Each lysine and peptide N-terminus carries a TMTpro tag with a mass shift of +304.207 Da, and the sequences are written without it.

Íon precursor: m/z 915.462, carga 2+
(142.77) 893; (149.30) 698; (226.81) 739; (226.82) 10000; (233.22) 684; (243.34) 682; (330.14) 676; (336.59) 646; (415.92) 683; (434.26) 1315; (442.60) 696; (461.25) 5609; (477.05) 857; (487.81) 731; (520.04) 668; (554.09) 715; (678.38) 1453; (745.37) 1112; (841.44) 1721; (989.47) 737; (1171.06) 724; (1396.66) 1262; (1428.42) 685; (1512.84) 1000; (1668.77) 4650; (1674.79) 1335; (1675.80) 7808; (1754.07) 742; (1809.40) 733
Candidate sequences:
#1 ELMYWNLDNTAR - 0.90
Elemental formula: C75[13C]7H125N19[15N]2O24S; Intensity explained: 24%; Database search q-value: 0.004; Residues the ladder does not order: L2-M3, W5-D8, N9-R12
Labelled peaks:
y4: 461.25
b4: 841.44
b3: 678.38
b1: 434.26
y11: 1396.66
y8: 989.47

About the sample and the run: The protein sample was treated with trypsin for digestion. For these measurements the instrument was Orbitrap Fusion Lumos.